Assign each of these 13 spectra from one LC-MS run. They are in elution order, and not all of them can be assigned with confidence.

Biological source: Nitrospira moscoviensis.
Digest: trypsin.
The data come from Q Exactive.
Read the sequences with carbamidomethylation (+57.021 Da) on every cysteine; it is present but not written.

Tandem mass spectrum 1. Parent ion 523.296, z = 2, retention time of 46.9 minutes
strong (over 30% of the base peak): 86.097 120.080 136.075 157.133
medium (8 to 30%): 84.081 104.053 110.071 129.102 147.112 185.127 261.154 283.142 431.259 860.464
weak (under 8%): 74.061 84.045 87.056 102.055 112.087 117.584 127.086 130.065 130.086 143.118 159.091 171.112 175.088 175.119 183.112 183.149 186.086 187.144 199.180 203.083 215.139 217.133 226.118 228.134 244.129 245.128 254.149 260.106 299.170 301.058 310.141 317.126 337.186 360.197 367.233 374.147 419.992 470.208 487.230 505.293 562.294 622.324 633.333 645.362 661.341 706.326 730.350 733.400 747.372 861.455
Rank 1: AILNAMGINK as its M+1 isotope
Assignment confidence: 99%
Modifications: none; Formula: C45H81N13O13S; Protein match: Sulfide-quinone reductase (sqr, A0A0K2GHC5); Protein positions: 401-410; Taxon: Nitrospira moscoviensis; Neutral mass: 1044.577 Da (M+1 peak)
Fragment annotation: imm K-NH3 (84.081), imm L/I (86.097), imm N (87.056), imm M (104.053), y_1-H2O (129.102), y_1-NH3 (130.086), internal GI-CO (143.118), y_1 (147.112), a_2 (157.133), internal GI (171.112), internal AM-CO (175.088), b_2 (185.127), internal NA (186.086), internal AM (203.083), internal LN (228.134), y_2-NH3 (244.129), internal AMG (260.106), y_2 (261.154), internal LNA (299.170), internal NAM (317.126), internal NAMG (374.147), y_4 (431.259), y_5 (562.294), y_6 (633.333), y_7-NH3 (730.350), y_7 (747.372), y_8 (860.464)

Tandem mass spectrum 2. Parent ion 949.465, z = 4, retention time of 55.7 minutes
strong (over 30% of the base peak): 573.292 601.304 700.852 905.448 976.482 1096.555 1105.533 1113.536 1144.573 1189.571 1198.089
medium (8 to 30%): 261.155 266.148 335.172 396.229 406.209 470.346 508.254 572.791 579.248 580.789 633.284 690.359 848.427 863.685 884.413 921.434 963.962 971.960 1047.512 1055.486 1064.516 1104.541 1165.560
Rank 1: DRSHAAGGM(+15.99)TPPAALTPSHAPSVPAPSAPAAGSAAMNINK as its M+2 isotope
Assignment confidence: 85%
Could also be: other 15%
Modifications: oxidation on M9; Formula: C160H258N50O53S2; Protein match: Uncharacterized protein (NITMOv2_0954, A0A0K2G8V4); Protein positions: 136-175; Taxon: Nitrospira moscoviensis; Neutral mass: 3793.831 Da (M+2 peak)
Fragment annotation: y_2 (261.155), internal PPA (266.148), y_12++ (572.791), y_12++ M+1 (573.292), b_13++ (633.284), y_6 (690.359), y_8 (848.427), y_9 (905.448), b_20++ (971.960), y_10 (976.482), y_11 (1047.512), b_22-NH3++ (1055.486), b_23++ (1113.536), y_12 (1144.573)

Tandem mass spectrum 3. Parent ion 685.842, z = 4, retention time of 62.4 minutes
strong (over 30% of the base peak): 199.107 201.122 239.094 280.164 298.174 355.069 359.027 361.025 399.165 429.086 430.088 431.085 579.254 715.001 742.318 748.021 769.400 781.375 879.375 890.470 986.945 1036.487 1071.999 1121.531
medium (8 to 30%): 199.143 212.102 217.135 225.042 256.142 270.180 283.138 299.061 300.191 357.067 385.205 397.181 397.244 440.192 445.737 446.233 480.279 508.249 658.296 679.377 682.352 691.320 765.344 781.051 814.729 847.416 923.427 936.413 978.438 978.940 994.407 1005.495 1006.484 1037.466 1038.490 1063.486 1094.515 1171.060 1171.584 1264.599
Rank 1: LSPTVVAVTNLDREHLDHYGSMER as its M+1 isotope
Assignment confidence: 99%
Modifications: none; Formula: C117H187N35O39S; Protein match: UDP-N-acetylmuramate--L-alanine ligase (murC, A0A0K2G878); Protein positions: 207-230; Taxon: Nitrospira moscoviensis; Neutral mass: 2739.339 Da (M+1 peak)
Fragment annotation: internal PT (199.107), internal VV (199.143), b_2 (201.122), a_3 (270.180), b_3-H2O (280.164), b_3 (298.174), internal TVV (300.191), internal SPTV (385.205), internal PTVV (397.244), y_7++ (440.192), b_5-H2O (480.279), y_5 (579.254), y_16+++ (658.296), y_17+++ (691.320), y_18+++ (715.001), y_6 (742.318), y_19+++ (748.021), y_12++ (765.344), y_20+++ (781.051), y_21+++ (814.729), y_7 (879.375), y_15++ (936.413), y_16-NH3++ (978.438), y_16-NH3++ M+1 (978.940), y_16++ (986.945), y_8 (994.407), y_17++ (1036.487), y_18-NH3++ (1063.486), y_18++ (1071.999), y_19++ (1121.531), y_20++ (1171.060)

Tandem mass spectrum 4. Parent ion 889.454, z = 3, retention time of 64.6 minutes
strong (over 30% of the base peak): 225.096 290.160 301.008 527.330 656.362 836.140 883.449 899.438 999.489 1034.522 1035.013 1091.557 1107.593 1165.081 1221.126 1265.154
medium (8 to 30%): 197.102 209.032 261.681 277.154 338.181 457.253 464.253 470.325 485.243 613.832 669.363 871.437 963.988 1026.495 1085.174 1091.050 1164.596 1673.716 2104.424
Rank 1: HSLFLAAQGYHVDAIDRDEPALAR as its M+1 isotope
Assignment confidence: 90%
Modifications: none; Formula: C118H181N35O36; Protein match: 7,8-dihydroneopterin aldolase (NITMOv2_1436, A0A0K2GA86); Protein positions: 157-180; Taxon: Nitrospira moscoviensis; Neutral mass: 2665.340 Da (M+1 peak)
Fragment annotation: a_2 (197.102), b_2 (225.096), b_3 (338.181), a_4 (457.253), y_8++ (464.253), b_4 (485.243), y_5 (527.330), y_11++ (613.832), y_6 (656.362), b_6 (669.363), prec-NH3+++ (883.449), y_16++ (899.438), y_19++ (1034.522), y_20++ (1091.050), y_20++ M+1 (1091.557), y_21++ (1164.596), y_22++ (1221.126)

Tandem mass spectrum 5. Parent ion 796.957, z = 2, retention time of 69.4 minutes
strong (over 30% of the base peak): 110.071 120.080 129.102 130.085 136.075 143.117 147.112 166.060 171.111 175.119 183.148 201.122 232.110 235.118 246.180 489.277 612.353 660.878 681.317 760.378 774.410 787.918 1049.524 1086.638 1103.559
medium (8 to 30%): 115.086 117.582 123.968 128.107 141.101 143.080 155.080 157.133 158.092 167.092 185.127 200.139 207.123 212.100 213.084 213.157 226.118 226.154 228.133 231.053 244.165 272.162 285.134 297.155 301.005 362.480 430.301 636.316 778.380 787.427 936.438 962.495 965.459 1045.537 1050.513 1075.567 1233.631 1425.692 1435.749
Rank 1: AVTPHSDIDLIALVK as its M+1 isotope
Assignment confidence: 99%
Modifications: none; Formula: C72H122N18O22; Protein match: Polymerase nucleotidyl transferase domain-containing protein (NITMOv2_1696, A0A0K2GAX1); Protein positions: 68-82; Taxon: Nitrospira moscoviensis; Neutral mass: 1591.899 Da (M+1 peak)
Fragment annotation: imm H (110.071), y_1-H2O (129.102), y_1-NH3 (130.085), a_2 (143.117), y_1 (147.112), b_2 (171.111), a_3 (244.165), y_2 (246.180), b_3 (272.162), y_4 (430.301), y_11++ (612.353), y_12++ (660.878), b_9 (936.438), b_10 (1049.524), y_10 (1086.638), b_12 (1233.631)

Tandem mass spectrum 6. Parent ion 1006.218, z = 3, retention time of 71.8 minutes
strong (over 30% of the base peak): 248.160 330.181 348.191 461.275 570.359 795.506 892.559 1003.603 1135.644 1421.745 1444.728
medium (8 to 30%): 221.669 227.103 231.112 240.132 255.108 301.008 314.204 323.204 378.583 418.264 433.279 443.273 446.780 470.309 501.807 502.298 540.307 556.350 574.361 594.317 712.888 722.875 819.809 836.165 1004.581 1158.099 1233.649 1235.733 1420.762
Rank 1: FTVLIKPEPAAAGEAVADVDQPPKPAAALK as its M+2 isotope
Assignment confidence: 90%
Modifications: none; Formula: C138H224N34O41; Protein match: Uncharacterized protein (NITMOv2_0744, A0A0K2G8B8); Protein positions: 357-386; Taxon: Nitrospira moscoviensis; Neutral mass: 3015.632 Da (M+2 peak)
Fragment annotation: internal PE (227.103), b_2-H2O (231.112), internal PAA (240.132), y_3-NH3 (314.204), b_3-H2O (330.181), b_3 (348.191), a_4 (433.279), y_9++ (446.780), b_4 (461.275), y_10-NH3++ (502.298), b_10-NH3++ (540.307), b_5-H2O (556.350), y_6 (570.359), b_5 (574.361), b_14++ (712.888), y_8 (795.506), y_9 (892.559), y_11 (1135.644)

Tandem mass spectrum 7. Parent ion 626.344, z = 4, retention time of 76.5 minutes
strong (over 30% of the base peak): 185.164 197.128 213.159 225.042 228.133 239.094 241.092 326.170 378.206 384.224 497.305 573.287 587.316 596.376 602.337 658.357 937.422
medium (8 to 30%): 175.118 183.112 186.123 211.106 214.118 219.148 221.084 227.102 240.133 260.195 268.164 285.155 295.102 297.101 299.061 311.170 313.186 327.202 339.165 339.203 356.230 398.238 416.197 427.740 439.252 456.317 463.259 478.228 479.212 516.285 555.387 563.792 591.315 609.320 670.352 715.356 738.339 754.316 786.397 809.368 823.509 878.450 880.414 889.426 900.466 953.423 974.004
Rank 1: VQGAVVFDSVQFHYRPDVPVIK as its M+2 isotope
Assignment confidence: 75%
Could also be: other 25%
Neutral mass: 2501.347 Da (M+2 peak)
Fragment annotation: b_2-NH3 (211.106), b_2 (228.133), y_2 (260.195), b_3 (285.155), y_6-NH3++ (327.202), b_4-NH3 (339.165), y_4 (456.317), y_5 (555.387), y_15++ (900.466), y_16++ (974.004)

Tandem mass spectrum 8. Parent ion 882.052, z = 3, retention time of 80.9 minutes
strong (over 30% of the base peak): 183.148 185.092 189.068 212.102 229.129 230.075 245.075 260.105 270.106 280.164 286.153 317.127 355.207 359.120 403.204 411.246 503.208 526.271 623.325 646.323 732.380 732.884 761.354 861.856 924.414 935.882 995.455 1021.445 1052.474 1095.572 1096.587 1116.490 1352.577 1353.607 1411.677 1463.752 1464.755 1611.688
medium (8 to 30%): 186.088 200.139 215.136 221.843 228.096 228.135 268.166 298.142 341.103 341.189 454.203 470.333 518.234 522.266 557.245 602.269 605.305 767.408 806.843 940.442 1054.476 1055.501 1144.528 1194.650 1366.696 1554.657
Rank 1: GMQWVVAMQGSDGGWGAYDKDNNR as its M+2 isotope
Assignment confidence: 98%
Modifications: none; Formula: C112H164N34O37S2; Protein match: Squalene--hopene cyclase (shc, A0A0K2G895); Protein positions: 476-499; Taxon: Nitrospira moscoviensis; Neutral mass: 2643.134 Da (M+2 peak)
Fragment annotation: b_2 (189.068), internal DGG (230.075), b_3 (317.127), y_3 (403.204), y_7-NH3++ (454.203), b_4 (503.208), y_4 (518.234), b_5 (602.269), y_5 (646.323), y_6 (761.354), y_16-NH3++ (861.856), y_7 (924.414), y_17++ (935.882), y_8 (995.455), y_9 (1052.474), y_12 (1352.577), y_14 (1554.657), y_15 (1611.688)

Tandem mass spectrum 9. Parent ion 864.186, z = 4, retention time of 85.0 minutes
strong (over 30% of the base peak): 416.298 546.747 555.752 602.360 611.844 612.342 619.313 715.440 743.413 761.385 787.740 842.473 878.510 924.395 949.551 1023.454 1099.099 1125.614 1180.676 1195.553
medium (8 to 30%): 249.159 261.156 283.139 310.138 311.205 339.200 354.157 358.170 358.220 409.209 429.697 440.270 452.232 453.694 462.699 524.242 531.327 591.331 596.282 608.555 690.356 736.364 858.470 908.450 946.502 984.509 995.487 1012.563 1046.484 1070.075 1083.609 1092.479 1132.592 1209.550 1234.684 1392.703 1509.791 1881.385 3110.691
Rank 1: AYHEHGASAVSVLTDKEFFQGDLAYLADIKR as its M+2 isotope
Assignment confidence: 90%
Modifications: none; Formula: C156H235N41O48; Protein match: Indole-3-glycerol phosphate synthase (trpC, A0A0K2GCM6); Protein positions: 84-114; Taxon: Nitrospira moscoviensis; Neutral mass: 3452.715 Da (M+2 peak)
Fragment annotation: b_3-H2O (354.157), y_6++ (358.220), y_3 (416.298), b_9-H2O++ (453.694), b_9++ (462.699), y_4 (531.327), b_11-H2O++ (546.747), b_11++ (555.752), b_12-H2O++ (596.282), y_5 (602.360), y_6 (715.440), y_7 (878.510), b_9 (924.395), y_8 (949.551), y_27+++ (984.509), b_10 (1023.454), b_11-H2O (1092.479), b_22++ (1195.553), b_12 (1209.550), y_11 (1234.684), y_13 (1509.791)

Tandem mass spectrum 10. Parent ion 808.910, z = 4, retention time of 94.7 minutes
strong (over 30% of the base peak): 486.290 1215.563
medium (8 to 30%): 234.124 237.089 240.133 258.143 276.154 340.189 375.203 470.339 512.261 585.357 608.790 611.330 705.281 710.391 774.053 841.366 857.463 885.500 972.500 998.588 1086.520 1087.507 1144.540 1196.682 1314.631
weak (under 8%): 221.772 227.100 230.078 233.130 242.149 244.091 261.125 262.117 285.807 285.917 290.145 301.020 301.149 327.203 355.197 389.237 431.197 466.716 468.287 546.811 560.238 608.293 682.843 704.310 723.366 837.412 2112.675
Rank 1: NFIHVVFDNEVYGTTGNQPTISNVVPLEK as its M+1 isotope
Assignment confidence: 95%
Modifications: none; Formula: C146H223N37O46; Protein match: Sulfopyruvate decarboxylase, beta subunit (comE, A0A0K2G7V5); Protein positions: 99-127; Taxon: Nitrospira moscoviensis; Neutral mass: 3231.611 Da (M+1 peak)
Fragment annotation: internal DN (230.078), a_2 (234.124), internal NE (244.091), y_2-H2O (258.143), b_2 (262.117), y_2 (276.154), internal SNV (301.149), b_3 (375.203), y_3 (389.237), y_4-H2O (468.287), y_4 (486.290), b_4 (512.261), y_5 (585.357), b_10++ (608.293), b_10++ M+1 (608.790), b_5 (611.330), b_6 (710.391), b_7 (857.463), y_8 (885.500), b_8 (972.500), y_9 (998.588), b_9 (1086.520), y_11 (1196.682), b_10 (1215.563), b_11 (1314.631)

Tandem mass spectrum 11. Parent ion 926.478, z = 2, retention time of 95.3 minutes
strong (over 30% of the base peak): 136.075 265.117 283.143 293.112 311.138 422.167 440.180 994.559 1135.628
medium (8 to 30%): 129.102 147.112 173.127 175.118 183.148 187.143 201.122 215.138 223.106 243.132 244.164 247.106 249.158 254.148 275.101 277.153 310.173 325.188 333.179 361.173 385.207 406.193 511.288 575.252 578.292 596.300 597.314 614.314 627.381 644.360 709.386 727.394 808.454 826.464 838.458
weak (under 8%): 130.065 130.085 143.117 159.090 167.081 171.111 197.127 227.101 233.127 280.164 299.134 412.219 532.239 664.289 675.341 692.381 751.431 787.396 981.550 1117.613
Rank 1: EYFYIPSLSAGTIVYK as its M+1 isotope
Assignment confidence: 90%
Modifications: none; Formula: C90H131N17O25; Protein match: Glutamate synthase [NADPH] large chain (gltB, A0A0K2GHL8); Protein positions: 189-204; Taxon: Nitrospira moscoviensis; Neutral mass: 1850.941 Da (M+1 peak)
Fragment annotation: y_1-H2O (129.102), y_1-NH3 (130.085), imm Y (136.075), y_1 (147.112), internal SL-CO (173.127), internal TI-CO (187.143), internal TI-H2O (197.127), internal SL (201.122), internal TI (215.138), internal YI-CO (249.158), a_2 (265.117), b_2-H2O (275.101), internal YI (277.153), internal YF-CO (283.143), b_2 (293.112), y_2 (310.173), internal YF (311.138), internal PSLS (385.207), b_3-H2O (422.167), b_3 (440.180), y_7 (751.431), y_8 (838.458), y_11-H2O (1117.613), y_11 (1135.628)

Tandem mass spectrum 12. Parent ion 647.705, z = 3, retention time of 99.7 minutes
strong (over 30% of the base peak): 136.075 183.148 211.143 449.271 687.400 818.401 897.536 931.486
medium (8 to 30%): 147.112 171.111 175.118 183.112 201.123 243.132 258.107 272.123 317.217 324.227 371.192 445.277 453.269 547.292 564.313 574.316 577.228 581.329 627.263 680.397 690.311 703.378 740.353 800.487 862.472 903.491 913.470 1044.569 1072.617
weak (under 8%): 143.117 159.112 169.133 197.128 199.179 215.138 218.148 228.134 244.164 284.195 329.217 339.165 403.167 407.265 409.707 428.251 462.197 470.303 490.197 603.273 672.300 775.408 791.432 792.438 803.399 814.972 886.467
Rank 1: KISSMK(+27.99)DLLPILEQVAK
Assignment confidence: 90%
Modifications: formylation on K6; Formula: C87H153N21O26S; Protein match: Chaperonin GroEL (groEL, A0A0K2G9S5); Protein positions: 225-241; Taxon: Nitrospira moscoviensis; Neutral mass: 1940.093 Da
Fragment annotation: internal VA-CO (143.117), y_1 (147.112), y_3++ (159.112), internal VA (171.111), internal LP-CO (183.148), y_2-NH3 (201.123), internal LP (211.143), internal LE-CO (215.138), y_2 (218.148), internal QV (228.134), internal LE (243.132), internal EQ (258.107), internal K(+27.99)D (272.123), y_3 (317.217), internal LLP (324.227), b_3 (329.217), internal LEQ (371.192), b_7++ (409.707), y_4-NH3 (428.251), y_4 (445.277), y_8++ (449.271), internal PILE (453.269), internal SSMK(+27.99) (462.197), internal SMK(+27.99)D (490.197), b_5 (547.292), y_5 (574.316), internal PILEQ (581.329), internal PILEQV (680.397), y_6 (687.400), b_6 (703.378), y_7 (800.487), b_7 (818.401), y_8 (897.536), a_8 (903.491), b_8-H2O (913.470), b_8 (931.486), b_9 (1044.569)

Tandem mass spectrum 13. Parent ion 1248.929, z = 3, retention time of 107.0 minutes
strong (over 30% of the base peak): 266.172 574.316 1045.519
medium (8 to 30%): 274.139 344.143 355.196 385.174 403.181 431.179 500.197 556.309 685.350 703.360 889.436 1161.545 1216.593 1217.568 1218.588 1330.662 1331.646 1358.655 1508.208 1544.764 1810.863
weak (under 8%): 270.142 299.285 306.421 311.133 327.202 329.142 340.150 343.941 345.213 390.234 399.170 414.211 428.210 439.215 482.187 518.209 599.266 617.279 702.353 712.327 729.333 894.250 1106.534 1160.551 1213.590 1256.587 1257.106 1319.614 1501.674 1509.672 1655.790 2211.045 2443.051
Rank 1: VSSVEDLNANGFSTLTTQAHQDVIGN(+0.98)GVWEPSGSVK
Assignment confidence: 90%
Modifications: deamidation on N26; Formula: C161H250N44O59; Protein match: Putative Nitrite oxidoreductase, membrane subunit (NITMOv2_3624, A0A0K2GGE5); Protein positions: 220-255; Taxon: Nitrospira moscoviensis; Neutral mass: 3743.765 Da
Fragment annotation: b_3 (274.139), internal GN(+0.98)GV (329.142), internal VED (344.143), b_4-H2O (355.196), y_4 (390.234), internal SSVE (403.181), internal PSGSV (428.210), y_6-H2O (556.309), y_6 (574.316), b_6-H2O (599.266), b_6 (617.279), y_7-H2O (685.350), y_7 (703.360), y_8 (889.436), y_10 (1045.519), y_11 (1160.551), y_11 M+1 (1161.545), y_12 (1217.568), y_24++ (1256.587), y_13 (1330.662), y_26++ (1358.655), y_29++ (1508.208), y_15 (1544.764), y_16-NH3 (1655.790), y_21 (2211.045)